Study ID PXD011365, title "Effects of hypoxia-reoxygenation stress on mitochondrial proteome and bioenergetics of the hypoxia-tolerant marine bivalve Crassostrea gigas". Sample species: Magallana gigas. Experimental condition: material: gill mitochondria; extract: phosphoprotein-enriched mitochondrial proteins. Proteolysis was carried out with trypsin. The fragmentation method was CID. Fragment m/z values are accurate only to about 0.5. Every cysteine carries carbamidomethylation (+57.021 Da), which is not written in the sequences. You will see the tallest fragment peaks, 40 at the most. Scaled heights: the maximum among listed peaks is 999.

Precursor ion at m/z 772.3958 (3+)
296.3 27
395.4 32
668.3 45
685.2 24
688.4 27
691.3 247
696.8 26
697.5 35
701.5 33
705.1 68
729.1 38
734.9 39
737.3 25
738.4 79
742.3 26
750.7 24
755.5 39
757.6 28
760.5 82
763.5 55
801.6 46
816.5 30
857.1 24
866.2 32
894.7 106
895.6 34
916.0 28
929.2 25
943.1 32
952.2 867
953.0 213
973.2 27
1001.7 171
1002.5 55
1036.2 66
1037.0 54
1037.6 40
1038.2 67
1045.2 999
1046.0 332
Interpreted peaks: y13^2+ at 701.5, y16^2+ at 866.2, y17^2+ at 894.7, y18^2+ at 952.2, y19^2+ at 1001.7, y20^2+ at 1045.2, y20-18^3+ at 691.3, b3-18 at 296.3
Matches:
- LLSVN(deam)GESLVGADHYDAVDVLK, 40%